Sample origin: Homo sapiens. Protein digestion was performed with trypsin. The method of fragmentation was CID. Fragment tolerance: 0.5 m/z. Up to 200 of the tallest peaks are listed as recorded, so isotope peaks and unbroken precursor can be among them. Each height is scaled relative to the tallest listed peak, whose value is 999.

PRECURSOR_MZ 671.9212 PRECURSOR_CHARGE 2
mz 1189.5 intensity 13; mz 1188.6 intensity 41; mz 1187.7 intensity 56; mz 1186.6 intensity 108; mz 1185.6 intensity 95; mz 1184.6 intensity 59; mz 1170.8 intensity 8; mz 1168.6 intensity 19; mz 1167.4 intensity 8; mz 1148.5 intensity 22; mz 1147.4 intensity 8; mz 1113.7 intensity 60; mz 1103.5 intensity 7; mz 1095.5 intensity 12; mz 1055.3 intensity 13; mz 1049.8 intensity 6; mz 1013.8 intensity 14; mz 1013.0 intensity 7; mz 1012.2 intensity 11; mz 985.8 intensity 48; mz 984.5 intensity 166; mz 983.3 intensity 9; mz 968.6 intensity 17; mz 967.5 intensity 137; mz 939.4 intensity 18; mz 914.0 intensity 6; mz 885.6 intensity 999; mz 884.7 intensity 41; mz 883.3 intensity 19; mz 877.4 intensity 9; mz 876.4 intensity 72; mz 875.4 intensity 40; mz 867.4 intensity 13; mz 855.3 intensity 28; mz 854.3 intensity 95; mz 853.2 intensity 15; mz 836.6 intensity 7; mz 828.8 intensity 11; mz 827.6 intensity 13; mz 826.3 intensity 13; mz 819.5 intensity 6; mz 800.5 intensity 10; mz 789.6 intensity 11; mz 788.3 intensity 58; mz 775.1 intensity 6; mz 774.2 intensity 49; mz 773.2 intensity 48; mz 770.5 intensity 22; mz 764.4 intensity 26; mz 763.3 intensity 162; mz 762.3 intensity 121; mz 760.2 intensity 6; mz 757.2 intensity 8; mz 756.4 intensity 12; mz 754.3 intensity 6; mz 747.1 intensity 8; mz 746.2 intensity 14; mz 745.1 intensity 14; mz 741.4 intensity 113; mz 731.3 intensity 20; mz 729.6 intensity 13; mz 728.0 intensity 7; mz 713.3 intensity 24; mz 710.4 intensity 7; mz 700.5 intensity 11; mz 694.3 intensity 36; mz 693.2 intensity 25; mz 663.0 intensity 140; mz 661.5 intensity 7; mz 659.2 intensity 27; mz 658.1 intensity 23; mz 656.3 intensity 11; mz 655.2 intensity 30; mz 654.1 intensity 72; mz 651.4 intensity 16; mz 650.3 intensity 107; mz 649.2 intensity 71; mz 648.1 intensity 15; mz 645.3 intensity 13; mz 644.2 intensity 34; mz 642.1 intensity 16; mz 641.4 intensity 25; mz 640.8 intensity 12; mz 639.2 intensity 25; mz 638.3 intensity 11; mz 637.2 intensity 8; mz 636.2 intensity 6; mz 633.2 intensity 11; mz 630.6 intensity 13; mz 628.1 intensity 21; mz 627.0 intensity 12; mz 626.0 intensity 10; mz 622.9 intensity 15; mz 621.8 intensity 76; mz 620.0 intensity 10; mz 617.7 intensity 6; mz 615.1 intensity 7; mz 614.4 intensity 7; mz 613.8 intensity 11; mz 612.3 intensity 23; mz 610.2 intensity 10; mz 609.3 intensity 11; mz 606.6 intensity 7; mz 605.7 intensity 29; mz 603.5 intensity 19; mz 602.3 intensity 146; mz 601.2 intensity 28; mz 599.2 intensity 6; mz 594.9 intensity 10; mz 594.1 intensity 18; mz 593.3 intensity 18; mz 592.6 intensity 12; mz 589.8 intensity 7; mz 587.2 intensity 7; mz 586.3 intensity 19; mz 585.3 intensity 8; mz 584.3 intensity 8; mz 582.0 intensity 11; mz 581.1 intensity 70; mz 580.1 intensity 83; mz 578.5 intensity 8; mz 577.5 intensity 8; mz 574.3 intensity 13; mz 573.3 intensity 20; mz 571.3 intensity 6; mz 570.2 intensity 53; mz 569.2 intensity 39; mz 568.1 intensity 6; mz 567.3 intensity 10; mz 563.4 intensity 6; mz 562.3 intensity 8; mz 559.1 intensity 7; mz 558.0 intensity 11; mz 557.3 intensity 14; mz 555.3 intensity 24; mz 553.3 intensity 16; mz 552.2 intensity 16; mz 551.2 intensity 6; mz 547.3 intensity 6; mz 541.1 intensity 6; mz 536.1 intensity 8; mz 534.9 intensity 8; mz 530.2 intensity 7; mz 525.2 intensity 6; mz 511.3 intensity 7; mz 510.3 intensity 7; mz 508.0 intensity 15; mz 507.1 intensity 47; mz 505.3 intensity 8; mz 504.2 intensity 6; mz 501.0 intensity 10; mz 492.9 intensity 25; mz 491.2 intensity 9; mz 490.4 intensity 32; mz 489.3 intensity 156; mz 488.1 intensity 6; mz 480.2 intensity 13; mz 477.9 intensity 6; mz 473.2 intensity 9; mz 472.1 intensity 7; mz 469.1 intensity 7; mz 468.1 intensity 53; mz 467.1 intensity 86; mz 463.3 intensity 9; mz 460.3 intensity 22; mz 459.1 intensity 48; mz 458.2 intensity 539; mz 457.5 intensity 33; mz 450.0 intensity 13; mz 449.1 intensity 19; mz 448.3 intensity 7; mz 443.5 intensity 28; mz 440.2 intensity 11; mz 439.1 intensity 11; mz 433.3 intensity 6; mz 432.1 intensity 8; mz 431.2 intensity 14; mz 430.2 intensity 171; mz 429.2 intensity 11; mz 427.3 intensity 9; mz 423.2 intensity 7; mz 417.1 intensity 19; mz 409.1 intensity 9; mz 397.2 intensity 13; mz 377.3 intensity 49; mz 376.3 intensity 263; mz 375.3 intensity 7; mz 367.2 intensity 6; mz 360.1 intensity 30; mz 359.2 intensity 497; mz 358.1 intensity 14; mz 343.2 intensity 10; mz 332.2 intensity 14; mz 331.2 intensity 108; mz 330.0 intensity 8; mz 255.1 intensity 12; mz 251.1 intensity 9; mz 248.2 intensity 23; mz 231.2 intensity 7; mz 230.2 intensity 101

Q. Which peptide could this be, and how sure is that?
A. [TMT6plex]-EVPGELIK[TMT6plex]
Confidence: 0.99

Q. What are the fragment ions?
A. 331.2 is a1, 359.2 is b1, 360.1 is b1 M+1, 376.3 is y1, 377.3 is y1 M+1, 430.2 is a2, 458.2 is b2, 459.1 is b2 M+1, 489.3 is y2, 490.4 is y2 M+1, 492.9 is y7++, 555.3 is b3, 602.3 is y3, 603.5 is y3 M+1, 612.3 is b4, 663.0 is precursor-H2O++, 731.3 is y4, 741.4 is b5, 770.5 is y5-H2O, 854.3 is b6, 855.3 is b6 M+1, 885.6 is y6, 967.5 is b7, 968.6 is b7 M+1, 984.5 is y7

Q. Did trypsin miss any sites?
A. None.

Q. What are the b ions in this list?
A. b1, b2, b3, b4, b5, b6 and b7.

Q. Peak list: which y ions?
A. y1, y2, y3, y4, y6 and y7.

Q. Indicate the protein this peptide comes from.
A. Dedicator of cytokinesis protein 11 (DOCK11, Q5JSL3), residues 844 to 851.